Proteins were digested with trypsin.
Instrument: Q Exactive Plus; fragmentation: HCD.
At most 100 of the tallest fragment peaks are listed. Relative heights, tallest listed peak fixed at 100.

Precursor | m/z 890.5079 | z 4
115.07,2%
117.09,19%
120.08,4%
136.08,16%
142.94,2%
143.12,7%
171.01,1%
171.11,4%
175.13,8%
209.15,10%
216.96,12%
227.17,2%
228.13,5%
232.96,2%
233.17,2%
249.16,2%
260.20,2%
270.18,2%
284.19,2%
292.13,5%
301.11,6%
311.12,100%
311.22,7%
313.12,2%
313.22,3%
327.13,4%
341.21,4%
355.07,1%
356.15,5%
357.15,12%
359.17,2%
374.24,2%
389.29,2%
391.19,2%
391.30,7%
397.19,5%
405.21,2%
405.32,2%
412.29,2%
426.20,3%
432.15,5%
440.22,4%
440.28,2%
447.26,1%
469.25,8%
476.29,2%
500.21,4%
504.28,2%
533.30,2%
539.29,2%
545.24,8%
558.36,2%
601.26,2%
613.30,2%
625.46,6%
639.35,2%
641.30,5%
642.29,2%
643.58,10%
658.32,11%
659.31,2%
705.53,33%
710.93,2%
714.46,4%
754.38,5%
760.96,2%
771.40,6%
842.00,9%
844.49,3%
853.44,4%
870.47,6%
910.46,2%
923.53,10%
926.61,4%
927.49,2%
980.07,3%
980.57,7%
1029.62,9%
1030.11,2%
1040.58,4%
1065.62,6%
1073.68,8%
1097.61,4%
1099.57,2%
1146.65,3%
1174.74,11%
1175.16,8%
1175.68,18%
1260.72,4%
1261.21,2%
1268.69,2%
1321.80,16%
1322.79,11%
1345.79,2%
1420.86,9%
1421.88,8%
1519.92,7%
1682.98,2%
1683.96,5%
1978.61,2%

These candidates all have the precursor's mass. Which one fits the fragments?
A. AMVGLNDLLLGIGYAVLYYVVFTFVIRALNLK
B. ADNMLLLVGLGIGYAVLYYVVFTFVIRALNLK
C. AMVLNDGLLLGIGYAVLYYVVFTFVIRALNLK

B, namely ADNMLLLVGLGIGYAVLYYVVFTFVIRALNLK.

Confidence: 99%
Assigned peaks: 120.08 is immonium F, 136.08 is immonium Y, 228.13 is int GLG, 260.20 is y2, 270.18 is int LVG, 284.19 is int LGI, 292.13 is int GYA, 301.11 is b3, 359.17 is int NML, 374.24 is y3, 405.21 is int IGYA, 426.20 is int YYV, 432.15 is b4, 440.22 is int LYY, 447.26 is int YAVL, 539.29 is int VLYY, 545.24 is b5, 558.36 is y5, 641.30 is b6-NH3, 658.32 is b6, 710.93 is y12++, 714.46 is y6, 754.38 is b7-NH3, 771.40 is b7, 842.00 is y14++, 853.44 is b8-NH3, 870.47 is b8, 910.46 is b9-NH3, 923.53 is y15++, 926.61 is y8, 927.49 is b9, 980.07 is y16++, 1029.62 is y17++, 1040.58 is b10, 1073.68 is y9, 1097.61 is b11, 1146.65 is y19++, 1174.74 is y10, 1175.16 is y20++, 1321.80 is y11, 1420.86 is y12, 1519.92 is y13, 1682.98 is y14